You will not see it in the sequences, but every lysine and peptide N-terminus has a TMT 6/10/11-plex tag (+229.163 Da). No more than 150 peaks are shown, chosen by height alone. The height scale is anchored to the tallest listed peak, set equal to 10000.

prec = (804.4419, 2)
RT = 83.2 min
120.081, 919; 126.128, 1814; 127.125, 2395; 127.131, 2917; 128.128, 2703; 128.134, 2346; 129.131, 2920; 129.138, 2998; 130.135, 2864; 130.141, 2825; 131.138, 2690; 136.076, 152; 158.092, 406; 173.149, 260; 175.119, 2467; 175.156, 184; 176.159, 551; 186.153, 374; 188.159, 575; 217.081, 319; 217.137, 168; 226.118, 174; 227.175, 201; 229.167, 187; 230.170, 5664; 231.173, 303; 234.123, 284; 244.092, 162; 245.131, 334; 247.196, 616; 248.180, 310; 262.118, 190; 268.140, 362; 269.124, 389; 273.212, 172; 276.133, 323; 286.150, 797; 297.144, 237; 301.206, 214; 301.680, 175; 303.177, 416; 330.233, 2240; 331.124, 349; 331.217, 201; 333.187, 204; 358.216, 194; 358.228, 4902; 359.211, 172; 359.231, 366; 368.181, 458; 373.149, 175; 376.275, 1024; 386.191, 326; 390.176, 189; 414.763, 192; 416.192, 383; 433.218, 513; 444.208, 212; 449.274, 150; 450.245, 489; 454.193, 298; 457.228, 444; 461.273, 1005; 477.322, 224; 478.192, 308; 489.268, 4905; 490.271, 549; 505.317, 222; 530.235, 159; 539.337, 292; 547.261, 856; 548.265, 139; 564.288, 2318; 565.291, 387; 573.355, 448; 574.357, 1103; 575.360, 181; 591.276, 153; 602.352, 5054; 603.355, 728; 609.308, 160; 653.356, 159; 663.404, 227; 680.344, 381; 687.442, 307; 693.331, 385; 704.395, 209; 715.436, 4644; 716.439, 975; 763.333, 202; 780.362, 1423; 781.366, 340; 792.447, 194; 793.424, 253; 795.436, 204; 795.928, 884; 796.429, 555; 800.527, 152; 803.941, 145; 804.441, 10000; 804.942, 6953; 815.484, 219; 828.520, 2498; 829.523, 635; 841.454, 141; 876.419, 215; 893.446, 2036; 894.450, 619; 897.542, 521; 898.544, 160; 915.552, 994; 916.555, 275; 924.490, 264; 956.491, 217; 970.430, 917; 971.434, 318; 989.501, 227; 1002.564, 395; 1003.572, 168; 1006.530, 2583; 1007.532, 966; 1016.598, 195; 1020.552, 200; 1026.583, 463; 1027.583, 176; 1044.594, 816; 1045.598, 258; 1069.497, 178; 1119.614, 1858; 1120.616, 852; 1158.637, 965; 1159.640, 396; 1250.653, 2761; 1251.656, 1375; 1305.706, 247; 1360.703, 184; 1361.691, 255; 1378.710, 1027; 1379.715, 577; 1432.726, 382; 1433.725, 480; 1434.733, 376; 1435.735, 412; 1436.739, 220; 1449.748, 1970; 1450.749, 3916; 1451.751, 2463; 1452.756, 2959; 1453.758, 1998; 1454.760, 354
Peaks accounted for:
* 175.12 = y1 +R
* 303.18 = y2 +Q
* 450.25 = y3 +F
* 564.29 = y4 +N
* 693.33 = y5 +E
* 780.36 = y6 +S
* 893.45 = y7 +L
* 1006.53 = y8 +I
* 1119.61 = y9 +I
* 1250.65 = y10 +M
* 358.23 = b1 +Q
* 489.27 = b2 +M
* 602.35 = b3 +I
* 715.44 = b4 +I
* 828.52 = b5 +L
* 915.55 = b6 +S
* 1044.59 = b7 +E
* 1158.64 = b8 +N
* 1305.71 = b9 +F
* 158.09 = y1-NH3
* 286.15 = y2-NH3
* 433.22 = y3-NH3
* 547.26 = y4-NH3
* 763.33 = y6-NH3
* 876.42 = y7-NH3
* 989.50 = y8-NH3
* 897.54 = b6-H2O
* 1026.58 = b7-H2O
* 330.23 = a1
* 461.27 = a2
* 574.36 = a3
* 687.44 = a4
* 800.53 = a5
* 1016.60 = a7
* 795.44 = p-H2O²⁺
* 795.93 = p-NH3²⁺
* 804.44 = p²⁺
* 217.08 = SE internal
* 217.14 = MI-CO internal
* 227.18 = II internal
* 234.12 = NF-CO internal
* 244.09 = EN internal
* 245.13 = MI internal
* 262.12 = NF internal
* 276.13 = FQ internal
* 331.12 = SEN internal
* 358.22 = MII internal
* 390.18 = NFQ internal
* 444.21 = LSEN internal
* 478.19 = SENF internal
* 120.08 = immonium F
* 230.17 = cleaved tag
* 126.13 = reporter ion
* 127.13 = reporter ion
* 127.13 = reporter ion
* 128.13 = reporter ion
* 128.13 = reporter ion
* 129.13 = reporter ion
* 129.14 = reporter ion
* 130.14 = reporter ion
* 130.14 = reporter ion
* 131.14 = reporter ion
* 231.17 = cleaved tag iso1
* 359.23 = b1 iso1
* 490.27 = b2 iso1
* 548.27 = y4-NH3 iso1
* 565.29 = y4 iso1
* 575.36 = a3 iso1
* 603.36 = b3 iso1
* 716.44 = b4 iso1
* 781.37 = y6 iso1
* 796.43 = p-NH3²⁺ iso1
* 804.94 = p²⁺ iso1
* 829.52 = b5 iso1
* 894.45 = y7 iso1
* 898.54 = b6-H2O iso1
* 916.56 = b6 iso1
* 1007.53 = y8 iso1
* 1027.58 = b7-H2O iso1
* 1045.60 = b7 iso1
* 1120.62 = y9 iso1
* 1159.64 = b8 iso1
* 1251.66 = y10 iso1
Peptide candidates:
* QMIILSENFQR (firm)
PTMs: only the fixed ones
Calculated mass: 1606.8704 Da
Precursor mass error: -0.7 ppm
Explained intensity: 78%
Backbone bonds with an ion: 10 of 10
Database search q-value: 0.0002

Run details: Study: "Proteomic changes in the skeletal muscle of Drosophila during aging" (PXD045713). Sample origin: Drosophila melanogaster. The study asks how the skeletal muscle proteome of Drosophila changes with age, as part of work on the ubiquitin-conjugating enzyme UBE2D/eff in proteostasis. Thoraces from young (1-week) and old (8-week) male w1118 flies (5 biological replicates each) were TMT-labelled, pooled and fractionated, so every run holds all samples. Recorded for this sample: run type: fraction series; strain: w1118; material: thorax (skeletal muscle), male; mixed conditions: age 1 week and 8 weeks; fraction: 2. Cleavage enzyme: trypsin. Recorded with HCD fragmentation (instrument: Orbitrap Fusion).